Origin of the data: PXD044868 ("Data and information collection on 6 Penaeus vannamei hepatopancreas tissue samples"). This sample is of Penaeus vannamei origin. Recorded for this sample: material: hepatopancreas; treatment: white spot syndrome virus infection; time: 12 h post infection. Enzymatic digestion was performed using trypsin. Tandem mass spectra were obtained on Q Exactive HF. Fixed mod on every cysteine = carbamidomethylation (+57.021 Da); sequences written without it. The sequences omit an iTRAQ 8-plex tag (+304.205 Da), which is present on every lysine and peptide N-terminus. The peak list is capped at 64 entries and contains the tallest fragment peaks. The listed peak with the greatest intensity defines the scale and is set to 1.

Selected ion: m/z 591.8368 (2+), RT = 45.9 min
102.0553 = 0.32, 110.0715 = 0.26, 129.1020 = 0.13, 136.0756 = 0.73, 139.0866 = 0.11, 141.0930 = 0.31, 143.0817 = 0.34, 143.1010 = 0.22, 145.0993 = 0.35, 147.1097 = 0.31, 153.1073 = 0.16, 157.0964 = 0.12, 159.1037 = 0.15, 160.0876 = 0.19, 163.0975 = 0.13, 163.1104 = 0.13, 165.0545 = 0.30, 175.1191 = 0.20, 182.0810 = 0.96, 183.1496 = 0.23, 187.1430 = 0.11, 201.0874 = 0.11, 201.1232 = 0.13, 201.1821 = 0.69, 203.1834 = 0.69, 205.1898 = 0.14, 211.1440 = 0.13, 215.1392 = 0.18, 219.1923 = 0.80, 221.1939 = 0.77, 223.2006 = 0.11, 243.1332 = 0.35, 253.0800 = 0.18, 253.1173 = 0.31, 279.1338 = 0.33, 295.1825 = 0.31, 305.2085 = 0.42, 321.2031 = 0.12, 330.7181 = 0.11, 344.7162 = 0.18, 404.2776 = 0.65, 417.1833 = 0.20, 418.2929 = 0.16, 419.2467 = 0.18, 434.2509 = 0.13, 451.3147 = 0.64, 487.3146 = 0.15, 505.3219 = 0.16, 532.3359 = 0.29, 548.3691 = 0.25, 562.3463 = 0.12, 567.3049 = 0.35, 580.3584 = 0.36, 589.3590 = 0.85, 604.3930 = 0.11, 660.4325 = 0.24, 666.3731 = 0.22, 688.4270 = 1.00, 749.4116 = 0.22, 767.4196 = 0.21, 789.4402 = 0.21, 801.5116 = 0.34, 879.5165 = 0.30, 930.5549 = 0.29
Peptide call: VQGVIEAY 0.99
PTMs: only the fixed ones; Monoisotopic mass: 1181.6599 Da; Intensity explained: 31%; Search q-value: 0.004; Protein match: Putative copine-8-like (C7M84_010505, A0A3R7SQV5); Location: 380-387; Termini: one end was not made by the enzyme
Fragment matches:
b4 688.43
y1 182.08
b3 589.36
imm Y 136.08
b1 404.28
b5 801.51
imm E 102.06
y2 253.12
b2 532.34
b6 930.55
a4 660.43